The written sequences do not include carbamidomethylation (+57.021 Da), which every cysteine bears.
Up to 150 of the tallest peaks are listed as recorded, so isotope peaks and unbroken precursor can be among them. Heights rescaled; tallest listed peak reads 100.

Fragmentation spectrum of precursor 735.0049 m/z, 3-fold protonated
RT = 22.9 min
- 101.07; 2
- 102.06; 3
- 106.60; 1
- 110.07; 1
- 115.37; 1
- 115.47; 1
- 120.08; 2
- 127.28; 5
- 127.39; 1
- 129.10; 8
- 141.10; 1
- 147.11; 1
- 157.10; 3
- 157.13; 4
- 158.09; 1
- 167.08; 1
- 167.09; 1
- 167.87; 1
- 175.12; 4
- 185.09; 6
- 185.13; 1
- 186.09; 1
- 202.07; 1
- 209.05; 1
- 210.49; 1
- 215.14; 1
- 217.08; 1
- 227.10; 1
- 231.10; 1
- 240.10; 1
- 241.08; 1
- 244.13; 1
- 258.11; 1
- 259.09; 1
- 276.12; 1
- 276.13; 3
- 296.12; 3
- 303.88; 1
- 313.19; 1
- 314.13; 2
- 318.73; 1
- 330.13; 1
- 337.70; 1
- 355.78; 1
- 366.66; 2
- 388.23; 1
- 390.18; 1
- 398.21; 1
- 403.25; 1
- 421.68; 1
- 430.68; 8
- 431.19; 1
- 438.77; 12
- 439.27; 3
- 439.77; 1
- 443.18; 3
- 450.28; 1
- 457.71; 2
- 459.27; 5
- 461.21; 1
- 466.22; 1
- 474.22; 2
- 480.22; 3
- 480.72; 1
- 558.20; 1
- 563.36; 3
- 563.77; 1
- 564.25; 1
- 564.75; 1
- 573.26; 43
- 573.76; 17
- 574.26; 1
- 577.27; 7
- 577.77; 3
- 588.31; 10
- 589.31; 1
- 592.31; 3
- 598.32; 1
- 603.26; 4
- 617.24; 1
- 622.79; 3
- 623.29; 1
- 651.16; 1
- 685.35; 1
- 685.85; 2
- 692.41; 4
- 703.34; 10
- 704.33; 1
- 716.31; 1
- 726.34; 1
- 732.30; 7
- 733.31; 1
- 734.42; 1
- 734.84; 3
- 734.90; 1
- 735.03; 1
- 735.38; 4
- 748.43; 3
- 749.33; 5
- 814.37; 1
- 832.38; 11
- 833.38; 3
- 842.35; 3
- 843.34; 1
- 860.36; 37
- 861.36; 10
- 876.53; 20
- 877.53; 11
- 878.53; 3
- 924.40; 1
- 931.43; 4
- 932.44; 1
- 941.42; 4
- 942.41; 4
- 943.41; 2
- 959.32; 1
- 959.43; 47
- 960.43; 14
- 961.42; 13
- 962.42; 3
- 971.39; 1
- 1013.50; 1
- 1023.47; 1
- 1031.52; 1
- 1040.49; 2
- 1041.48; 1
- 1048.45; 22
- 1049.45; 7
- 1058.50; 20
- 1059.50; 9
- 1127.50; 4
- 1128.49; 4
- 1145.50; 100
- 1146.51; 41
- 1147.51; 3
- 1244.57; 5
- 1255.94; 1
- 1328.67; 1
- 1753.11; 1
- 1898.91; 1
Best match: KDTEEEQVVPSEEDEANVR (confidence 99%)
Elemental formula: C89H143N25O40
Calculated mass: 2201.9924 Da
Precursor mass error: +0.2 ppm
Matched intensity: 78%
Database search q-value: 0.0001
Protein match: Serine/threonine/tyrosine-interacting-like protein 2 (STYXL2, Q5VZP5)
Location: 5-23
Neutral mass: 2201.993 Da
Labelled peaks: y10 1145.50; b8 959.43; y10++ 573.26; y10 isotope 1146.51; b7 860.36; y9 1048.45; b9 1058.50; y10++ isotope 573.76; b8 isotope 960.43; y8 961.42; y7 832.38; y5 588.31; y6 703.34; b7 isotope 861.36; b9 isotope 1059.50; b7++ 430.68; b6 732.30; y9 isotope 1049.45; internal PS 185.09; y4 459.27; y11 1244.57; b8-H2O 941.42; b5 603.26; y10-H2O 1127.50; y1 175.12; y10-H2O isotope 1128.49; b8-NH3 942.41; a8 931.43; b7-H2O 842.35; internal PSE-H2O 296.12; y8 isotope 962.42; y7 isotope 833.38; internal PS-CO 157.10; internal PSEE 443.18; y10 2nd isotope 1147.51; imm(E) 102.06; y11++ 622.79; b8++ 480.22; imm(Q) 101.07; b9-H2O 1040.49; b8-NH3 isotope 943.41; b4 474.22; internal PSE 314.13; b6++ 366.66; b7-NH3 843.34; y3 388.23; internal PSEED 558.20; b7++ isotope 431.19; internal DT 217.08; internal PS-H2O 167.08; y5 isotope 589.31; internal EE-H2O 241.08; internal EQ-H2O 240.10; b2 244.13; b7-H2O++ 421.68; internal EE 259.09; y11++ isotope 623.29; y10-H2O++ 564.25; b8++ isotope 480.72; y6 isotope 704.33; b6 isotope 733.31; y10++ 2nd isotope 574.26; internal AN 186.09; internal EQ 258.11; y7-H2O 814.37; y10-H2O++ isotope 564.75; b2-NH3 227.10; a8 isotope 932.44; y1-NH3 158.09; internal TE 231.10

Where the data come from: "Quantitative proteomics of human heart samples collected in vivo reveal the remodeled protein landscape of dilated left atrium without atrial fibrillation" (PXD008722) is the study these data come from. Organism of origin: Homo sapiens. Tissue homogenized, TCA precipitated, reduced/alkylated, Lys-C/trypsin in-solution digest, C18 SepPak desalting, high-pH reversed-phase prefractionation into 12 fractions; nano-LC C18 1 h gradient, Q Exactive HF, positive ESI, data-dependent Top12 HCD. Conditions of this sample: material: right atrium biopsy; clinical group: mitral valve regurgitation; fraction: 5. Protease: trypsin. The peptide ions were fragmented by HCD.